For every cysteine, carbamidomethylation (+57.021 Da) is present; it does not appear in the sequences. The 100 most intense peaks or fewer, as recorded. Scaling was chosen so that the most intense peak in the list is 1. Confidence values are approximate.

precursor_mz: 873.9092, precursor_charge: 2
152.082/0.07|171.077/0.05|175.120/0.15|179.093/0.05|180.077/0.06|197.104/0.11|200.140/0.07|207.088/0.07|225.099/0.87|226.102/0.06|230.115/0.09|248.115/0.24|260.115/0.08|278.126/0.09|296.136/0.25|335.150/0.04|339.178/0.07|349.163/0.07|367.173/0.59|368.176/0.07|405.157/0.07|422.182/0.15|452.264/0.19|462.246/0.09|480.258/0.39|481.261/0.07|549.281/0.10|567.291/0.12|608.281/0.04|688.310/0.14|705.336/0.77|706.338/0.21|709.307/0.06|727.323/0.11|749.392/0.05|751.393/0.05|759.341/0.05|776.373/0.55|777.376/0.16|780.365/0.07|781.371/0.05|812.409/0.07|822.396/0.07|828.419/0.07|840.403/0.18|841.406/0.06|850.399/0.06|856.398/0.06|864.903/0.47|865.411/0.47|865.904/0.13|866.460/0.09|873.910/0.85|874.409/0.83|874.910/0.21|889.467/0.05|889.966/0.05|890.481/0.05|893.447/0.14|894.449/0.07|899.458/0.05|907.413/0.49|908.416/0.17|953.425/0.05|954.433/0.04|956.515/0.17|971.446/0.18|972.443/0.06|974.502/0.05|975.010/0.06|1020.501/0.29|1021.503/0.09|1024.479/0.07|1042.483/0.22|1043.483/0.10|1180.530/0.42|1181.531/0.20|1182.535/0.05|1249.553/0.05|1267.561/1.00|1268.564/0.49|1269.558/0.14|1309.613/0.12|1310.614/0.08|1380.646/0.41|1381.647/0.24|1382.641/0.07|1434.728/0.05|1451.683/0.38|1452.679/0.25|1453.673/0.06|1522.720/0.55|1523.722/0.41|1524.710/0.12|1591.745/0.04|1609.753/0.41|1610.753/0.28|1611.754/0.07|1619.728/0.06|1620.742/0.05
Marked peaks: 175.120 -> y1, 197.104 -> a2, 207.088 -> b2-18, 225.099 -> b2, 226.102 -> b2 13C, 230.115 -> internal SAA, 278.126 -> b3-18, 296.136 -> b3, 335.150 -> y2, 339.178 -> a4, 349.163 -> b4-18, 367.173 -> b4, 368.176 -> b4 13C, 405.157 -> y3-17, 422.182 -> y3, 452.264 -> a5, 462.246 -> b5-18, 480.258 -> b5, 481.261 -> b5 13C, 549.281 -> b6-18, 567.291 -> b6, 608.281 -> y5, 688.310 -> y6-17, 705.336 -> y6, 706.338 -> y6 13C, 709.307 -> b7-18, 727.323 -> b7, 759.341 -> y7-17, 776.373 -> y7, 777.376 -> y7 13C, 812.409 -> a8, 822.396 -> b8-18, 840.403 -> b8, 841.406 -> b8 13C, 864.903 -> parent-18^2, 865.411 -> parent-18^2 13C, 873.910 -> parent^2, 874.409 -> parent^2 13C, 874.910 -> parent^2 13C2, 907.413 -> y8, 908.416 -> y8 13C, 971.446 -> b9, 972.443 -> b9 13C, 1020.501 -> y9, 1021.503 -> y9 13C, 1024.479 -> b10-18, 1042.483 -> b10, 1043.483 -> b10 13C, 1180.530 -> y10, 1181.531 -> y10 13C, 1182.535 -> y10 13C2, 1249.553 -> y11-18, 1267.561 -> y11, 1268.564 -> y11 13C, 1269.558 -> y11 13C2, 1380.646 -> y12, 1381.647 -> y12 13C, 1382.641 -> y12 13C2, 1451.683 -> y13, 1452.679 -> y13 13C, 1453.673 -> y13 13C2, 1522.720 -> y14, 1523.722 -> y14 13C, 1591.745 -> y15-18, 1609.753 -> y15, 1610.753 -> y15 13C, 1611.754 -> y15 13C2
Top candidate: HSAALSCLMAPSVSCR (confidence 99%)
Formula: C70H119N23O23S3 | Bond coverage: 14 of 15 | Taxon: Homo sapiens

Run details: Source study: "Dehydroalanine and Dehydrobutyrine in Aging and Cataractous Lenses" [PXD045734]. Species: Homo sapiens. Protein digestion was performed with trypsin. MS2 spectra: HCD, acquired on Q Exactive.